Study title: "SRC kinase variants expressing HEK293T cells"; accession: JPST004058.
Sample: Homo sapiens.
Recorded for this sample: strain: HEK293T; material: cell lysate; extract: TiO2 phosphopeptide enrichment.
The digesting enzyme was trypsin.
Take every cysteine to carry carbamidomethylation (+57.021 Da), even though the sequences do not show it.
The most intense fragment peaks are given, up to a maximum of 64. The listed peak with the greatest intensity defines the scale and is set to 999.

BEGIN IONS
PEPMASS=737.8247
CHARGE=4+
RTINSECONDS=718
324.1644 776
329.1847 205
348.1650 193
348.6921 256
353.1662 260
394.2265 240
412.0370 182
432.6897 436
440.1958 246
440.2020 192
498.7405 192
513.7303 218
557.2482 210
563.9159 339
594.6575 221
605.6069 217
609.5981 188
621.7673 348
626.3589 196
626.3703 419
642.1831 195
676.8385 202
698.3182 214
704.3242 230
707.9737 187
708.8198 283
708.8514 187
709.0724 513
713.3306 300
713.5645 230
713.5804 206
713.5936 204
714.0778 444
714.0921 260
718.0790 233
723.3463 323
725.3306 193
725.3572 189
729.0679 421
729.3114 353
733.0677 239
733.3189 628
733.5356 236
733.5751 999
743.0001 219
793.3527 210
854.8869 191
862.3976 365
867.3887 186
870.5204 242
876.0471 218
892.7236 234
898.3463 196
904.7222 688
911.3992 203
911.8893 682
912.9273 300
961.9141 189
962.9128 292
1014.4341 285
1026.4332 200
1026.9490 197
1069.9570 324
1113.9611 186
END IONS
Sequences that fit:
1. VHSPSSQSSETDQENEREQS(ph)PEKPR [0.90]
Modified residues: phosphorylation on S20; Mass error: +3.9 ppm; Explained intensity: 39%; Cleavages seen: 11 of 24; Protein match: Msx2-interacting protein (SPEN, Q96T58); Protein positions: 828-852; Taxon: Homo sapiens; Stretches of unproven order: V1-H2, P4-Q7, S9-E10, Q13-E14, N15-E18, P21-R25
Fragment annotation:
626.3589	y5
793.3527	y6
725.3306	y11++
911.3992	y14++
961.9141	y15++
1069.9570	y17++
904.7222	y23+++
324.1644	b3
723.3463	b7
513.7303	b10++
621.7673	b12++
1014.4341	b18++
862.3976	y14-H3PO4++
912.9273	y15-H3PO4++
353.1662	b7-H2O++
440.2020	b9-H2O++
713.3306	precursor-H3PO4++++
733.3189	precursor-H2O++++
733.5751	precursor-NH3++++
713.5804	precursor-H3PO4++++ iso1